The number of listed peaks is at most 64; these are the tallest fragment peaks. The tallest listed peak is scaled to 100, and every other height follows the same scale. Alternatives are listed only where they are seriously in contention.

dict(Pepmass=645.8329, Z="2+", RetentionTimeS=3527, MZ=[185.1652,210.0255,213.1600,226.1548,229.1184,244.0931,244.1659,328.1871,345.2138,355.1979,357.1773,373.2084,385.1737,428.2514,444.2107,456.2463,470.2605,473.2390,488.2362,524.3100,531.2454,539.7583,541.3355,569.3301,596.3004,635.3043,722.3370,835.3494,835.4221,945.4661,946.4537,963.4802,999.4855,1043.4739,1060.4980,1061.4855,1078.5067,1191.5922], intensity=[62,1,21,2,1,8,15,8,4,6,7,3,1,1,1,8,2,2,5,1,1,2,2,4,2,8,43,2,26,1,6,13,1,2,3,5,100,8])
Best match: VIDQLSFDEPK
Estimated confidence: confident
Mods: none
Explained intensity: 97%
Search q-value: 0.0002
Precursor neutral mass: 1289.651 Da
Order not shown by the fragments: P10-K11
Ion assignments: 244.17 = y2+, 373.21 = y3+, 488.24 = y4+, 635.30 = y5+, 722.34 = y6+, 835.42 = y7+, 963.48 = y8+, 1078.51 = y9+, 539.76 = y9++, 1191.59 = y10+, 596.30 = y10++, 213.16 = b2+, 328.19 = b3+, 456.25 = b4+, 569.33 = b5+, 226.15 = y2-H2O+, 355.20 = y3-H2O+, 945.47 = y8-H2O+, 946.45 = y8-NH3+, 473.24 = y8-H2O++, 1060.50 = y9-H2O+, 1061.49 = y9-NH3+, 531.25 = y9-NH3++, 185.17 = a2+, 428.25 = a4+, 541.34 = a5+, 229.12 = ID internal, 244.09 = DQ internal, 357.18 = IDQ internal, 444.21 = DQLS internal, 470.26 = IDQL internal

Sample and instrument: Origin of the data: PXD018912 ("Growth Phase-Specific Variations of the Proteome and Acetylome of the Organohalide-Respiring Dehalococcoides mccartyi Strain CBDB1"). Sample source (organism): Dehalococcoides mccartyi CBDB1. Sample details: strain: CBDB1; material: cells; medium: carbonate-buffered synthetic medium with acetate, hydrogen and 1,2,3-trichlorobenzene. The peptides come from proteins digested with trypsin.